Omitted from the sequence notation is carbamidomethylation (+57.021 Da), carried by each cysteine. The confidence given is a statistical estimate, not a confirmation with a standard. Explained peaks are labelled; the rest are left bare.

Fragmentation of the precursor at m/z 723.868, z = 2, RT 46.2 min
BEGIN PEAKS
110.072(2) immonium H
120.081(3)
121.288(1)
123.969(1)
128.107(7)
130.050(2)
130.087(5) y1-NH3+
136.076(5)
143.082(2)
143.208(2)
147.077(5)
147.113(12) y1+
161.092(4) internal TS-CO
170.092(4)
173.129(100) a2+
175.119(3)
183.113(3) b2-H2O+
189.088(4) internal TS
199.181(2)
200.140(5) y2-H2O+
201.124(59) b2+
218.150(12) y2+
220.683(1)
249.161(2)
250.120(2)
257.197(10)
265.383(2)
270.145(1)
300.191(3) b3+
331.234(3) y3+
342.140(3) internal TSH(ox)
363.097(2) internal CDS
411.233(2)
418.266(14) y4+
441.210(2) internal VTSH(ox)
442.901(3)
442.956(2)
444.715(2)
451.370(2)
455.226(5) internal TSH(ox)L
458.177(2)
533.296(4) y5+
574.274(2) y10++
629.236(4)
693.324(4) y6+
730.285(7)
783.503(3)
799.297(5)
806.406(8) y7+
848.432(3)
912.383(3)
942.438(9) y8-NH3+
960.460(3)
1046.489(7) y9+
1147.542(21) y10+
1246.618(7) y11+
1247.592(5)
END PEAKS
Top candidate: SIVTSH(ox)LCDSIAK
ID confidence: leaning, 75%
Measured neutral mass: 1445.721 Da

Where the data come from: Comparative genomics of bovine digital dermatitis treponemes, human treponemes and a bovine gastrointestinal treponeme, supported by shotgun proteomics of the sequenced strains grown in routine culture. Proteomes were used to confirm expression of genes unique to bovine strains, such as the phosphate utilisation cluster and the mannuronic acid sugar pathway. Conditions of this sample: material: cell pellet. Digest: trypsin. Acquisition instrument: Q Exactive.